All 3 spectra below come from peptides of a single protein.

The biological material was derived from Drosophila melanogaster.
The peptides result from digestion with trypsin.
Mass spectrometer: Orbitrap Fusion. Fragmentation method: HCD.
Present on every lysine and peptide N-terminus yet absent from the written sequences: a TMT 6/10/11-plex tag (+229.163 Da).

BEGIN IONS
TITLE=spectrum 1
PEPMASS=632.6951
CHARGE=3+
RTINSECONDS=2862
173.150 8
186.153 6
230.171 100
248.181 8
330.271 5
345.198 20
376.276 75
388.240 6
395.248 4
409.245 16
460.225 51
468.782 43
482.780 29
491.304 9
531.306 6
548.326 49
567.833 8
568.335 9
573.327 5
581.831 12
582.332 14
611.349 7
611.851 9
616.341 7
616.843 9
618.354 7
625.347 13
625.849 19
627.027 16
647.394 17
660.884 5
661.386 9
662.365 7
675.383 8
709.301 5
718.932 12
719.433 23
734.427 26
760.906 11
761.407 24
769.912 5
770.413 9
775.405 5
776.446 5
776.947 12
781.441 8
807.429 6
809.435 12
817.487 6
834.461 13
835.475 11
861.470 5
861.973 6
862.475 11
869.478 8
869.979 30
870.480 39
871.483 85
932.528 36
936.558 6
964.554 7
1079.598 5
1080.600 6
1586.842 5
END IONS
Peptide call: DDKFPTSVGDK
Certainty: 0.99
Other candidates: none in contention
Assigned peaks: 230.17: intact tag, 345.20: b1, 376.28: y1, 409.25: b3^2, 460.23: b2, 482.78: b4^2, 491.30: y2, 531.31: b5^2, 548.33: y3, 581.83: b6^2, 582.33: b6^2+i, 616.34: b7-H2O^2, 616.84: b7-H2O^2+i, 625.35: b7^2, 625.85: b7^2+i, 647.39: y4, 718.93: y9^2, 734.43: y5, 760.91: b10^2, 776.45: y10^2, 817.49: b3, 835.48: y6, 932.53: y7, 936.56: a4, 964.55: b4, 1079.60: y8, 1080.60: y8+i

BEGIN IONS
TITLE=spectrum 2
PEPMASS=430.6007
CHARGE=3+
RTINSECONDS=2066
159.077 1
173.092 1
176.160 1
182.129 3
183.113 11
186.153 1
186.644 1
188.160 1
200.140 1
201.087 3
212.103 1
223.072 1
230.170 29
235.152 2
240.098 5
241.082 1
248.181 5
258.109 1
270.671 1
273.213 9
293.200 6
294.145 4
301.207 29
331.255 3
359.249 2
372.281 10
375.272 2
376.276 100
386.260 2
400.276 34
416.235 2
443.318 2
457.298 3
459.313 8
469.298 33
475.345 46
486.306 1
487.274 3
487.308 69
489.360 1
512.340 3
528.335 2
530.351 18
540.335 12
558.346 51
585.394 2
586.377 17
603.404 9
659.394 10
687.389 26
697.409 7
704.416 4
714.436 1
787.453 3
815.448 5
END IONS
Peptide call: AVSAEQVK
Certainty: 0.99
Other candidates: none in contention
Assigned peaks: 159.08: internal SA, 173.09: internal AE-CO, 201.09: internal AE, 230.17: intact tag, 240.10: internal EQ-H2O, 258.11: internal EQ, 273.21: a1, 301.21: b1, 359.25: y1-NH3, 372.28: a2, 376.28: y1, 400.28: b2, 459.31: a3, 469.30: b3-H2O, 475.35: y2, 487.31: b3, 530.35: a4, 540.34: b4-H2O, 558.35: b4, 585.39: y3-H2O, 586.38: y3-NH3, 603.40: y3, 659.39: a5, 687.39: b5, 714.44: y4-H2O, 787.45: a6, 815.45: b6

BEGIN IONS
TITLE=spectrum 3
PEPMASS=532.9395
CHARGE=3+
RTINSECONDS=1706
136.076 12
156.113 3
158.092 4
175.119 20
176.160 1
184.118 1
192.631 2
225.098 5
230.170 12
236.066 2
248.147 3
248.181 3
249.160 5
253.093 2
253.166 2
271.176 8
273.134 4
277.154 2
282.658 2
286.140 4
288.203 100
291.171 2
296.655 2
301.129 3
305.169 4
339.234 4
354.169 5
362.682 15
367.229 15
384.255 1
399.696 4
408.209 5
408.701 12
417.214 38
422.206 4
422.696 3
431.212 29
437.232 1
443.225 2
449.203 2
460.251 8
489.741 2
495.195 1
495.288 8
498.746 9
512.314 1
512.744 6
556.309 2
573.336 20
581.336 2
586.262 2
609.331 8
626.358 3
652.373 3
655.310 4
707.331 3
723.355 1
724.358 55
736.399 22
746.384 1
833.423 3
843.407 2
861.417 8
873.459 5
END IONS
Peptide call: HQNDHYIGDIR
Certainty: 0.99
Other candidates: none in contention
Assigned peaks: 136.08: immonium Y, 158.09: y1-NH3, 175.12: y1, 184.12: b1^2, 225.10: internal DH-CO, 230.17: intact tag, 248.15: b2^2, 249.16: internal YI-CO, 253.09: internal DH, 271.18: y2-NH3, 273.13: internal HY-CO, 277.15: internal YI, 286.14: internal IGD, 288.20: y2, 296.66: b3-NH3^2, 301.13: internal HY, 305.17: b3^2, 339.23: a1, 354.17: b4-NH3^2, 362.68: b4^2, 367.23: b1, 422.21: b5-H2O^2, 422.70: b5-NH3^2, 431.21: b5^2, 437.23: y7^2, 443.23: y4-NH3, 449.20: internal YIGD, 460.25: y4, 495.20: internal QNDH, 495.29: b2, 512.74: b6^2, 556.31: y5-NH3, 573.34: y5, 581.34: a3, 609.33: b3, 655.31: b9^2, 707.33: b4-NH3, 724.36: b4, 736.40: y6, 833.42: a5, 843.41: b5-H2O, 861.42: b5, 873.46: y7

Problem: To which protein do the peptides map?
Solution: Ankyrin 2, isoform U (Ank2, M9MRX4).